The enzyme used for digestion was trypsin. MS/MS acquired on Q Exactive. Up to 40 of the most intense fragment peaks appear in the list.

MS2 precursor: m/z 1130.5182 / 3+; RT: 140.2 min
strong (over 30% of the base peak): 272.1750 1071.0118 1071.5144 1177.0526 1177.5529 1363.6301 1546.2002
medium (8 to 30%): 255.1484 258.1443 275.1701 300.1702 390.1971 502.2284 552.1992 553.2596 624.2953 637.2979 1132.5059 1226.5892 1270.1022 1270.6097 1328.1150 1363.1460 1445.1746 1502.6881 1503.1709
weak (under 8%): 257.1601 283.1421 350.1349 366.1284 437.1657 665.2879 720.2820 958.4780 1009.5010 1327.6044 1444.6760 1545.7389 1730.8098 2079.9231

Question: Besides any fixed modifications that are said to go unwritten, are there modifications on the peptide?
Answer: No, none to report.

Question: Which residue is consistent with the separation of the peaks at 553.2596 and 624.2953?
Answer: Delta = 71.0357; match: alanine (A) (residue mass 71.0371).

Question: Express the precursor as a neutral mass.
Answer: Computed: 3388.533 Da. Method: (m/z − 1.00728) × 3.

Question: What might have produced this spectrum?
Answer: WISDYADSVPDPEALRVEVDTFMEAYDQK
ID confidence: secure, 99%

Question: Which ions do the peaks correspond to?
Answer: 275.1701: y2; 390.1971: y3; 553.2596: y4; 624.2953: y5; 1132.5059: y9; 1730.8098: y14; 1071.0118: y18²⁺; 1177.0526: y20²⁺; 1226.5892: y21²⁺; 1270.1022: y22²⁺; 1327.6044: y23²⁺; 1363.1460: y24²⁺; 1444.6760: y25²⁺; 300.1702: b2; 502.2284: b4; 665.2879: b5; 257.1601: y2-H2O; 258.1443: y2-NH3; 272.1750: a2; 637.2979: a5; 350.1349: DYA internal; 366.1284: SDY internal; 437.1657: SDYA internal; 1071.5144: y18²⁺ M+1; 1177.5529: y20²⁺ M+1; 1270.6097: y22²⁺ M+1; 1445.1746: y25²⁺ M+1

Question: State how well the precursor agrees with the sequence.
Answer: The m/z calculates to 1130.5221, so the error is -3.5 ppm.